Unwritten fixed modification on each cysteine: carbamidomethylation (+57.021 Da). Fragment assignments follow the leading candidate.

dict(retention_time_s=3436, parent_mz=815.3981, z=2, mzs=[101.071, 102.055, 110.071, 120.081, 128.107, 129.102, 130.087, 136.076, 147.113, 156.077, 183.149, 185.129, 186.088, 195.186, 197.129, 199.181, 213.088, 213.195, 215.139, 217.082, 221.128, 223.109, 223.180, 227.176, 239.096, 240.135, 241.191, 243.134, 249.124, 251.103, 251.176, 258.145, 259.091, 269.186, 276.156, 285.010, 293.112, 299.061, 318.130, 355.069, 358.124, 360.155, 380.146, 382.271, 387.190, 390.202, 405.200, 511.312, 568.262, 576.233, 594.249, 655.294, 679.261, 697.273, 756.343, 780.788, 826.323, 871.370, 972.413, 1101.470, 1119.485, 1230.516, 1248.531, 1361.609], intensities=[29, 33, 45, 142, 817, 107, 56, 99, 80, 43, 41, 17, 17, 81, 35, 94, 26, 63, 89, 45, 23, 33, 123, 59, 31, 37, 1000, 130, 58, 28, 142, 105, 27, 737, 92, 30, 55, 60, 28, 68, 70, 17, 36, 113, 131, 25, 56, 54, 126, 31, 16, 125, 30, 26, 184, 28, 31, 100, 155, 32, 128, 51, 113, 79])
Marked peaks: 147.113 (y(1)), 276.156 (y(2)), 405.200 (y(3)), 568.262 (y(4)), 655.294 (y(5)), 756.343 (y(6)), 871.370 (y(7)), 972.413 (y(8)), 1119.485 (y(9)), 1248.531 (y(10)), 1361.609 (y(11)), 269.186 (b(2)), 382.271 (b(3)), 511.312 (b(4)), 129.102 (y(1)-H2O), 130.087 (y(1)-NH3), 258.145 (y(2)-H2O), 387.190 (y(3)-H2O), 1101.470 (y(9)-H2O), 1230.516 (y(10)-H2O), 251.176 (b(2)-H2O), 128.107 (a(1)), 241.191 (a(2)), 199.181 (int(LL-CO)), 215.139 (int(LE-CO)), 217.082 (int(TD)), 221.128 (int(FT-CO)), 223.109 (int(SY-CO)), 227.176 (int(LL)), 243.134 (int(LE)), 249.124 (int(FT)), 251.103 (int(SY)), 259.091 (int(EE)), 293.112 (int(YE)), 318.130 (int(TDT)), 380.146 (int(SYE)), 390.202 (int(LEF)), 102.055 (immonium E), 120.081 (immonium F), 136.076 (immonium Y)
Call: (ac)-LLLEFTDTSYEEK (0.99)
Modifications: acetylation on the N-terminus; Elemental formula: C74H112N14O27; Monoisotopic mass: 1628.7821 Da; Precursor error: -0.3 ppm; Explained intensity: 85%; Cleavages seen: 11 of 12; Stretches of unproven order: L1-L2

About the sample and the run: Origin (species): Homo sapiens. Protease for the digest: trypsin. Peptides were fragmented with HCD.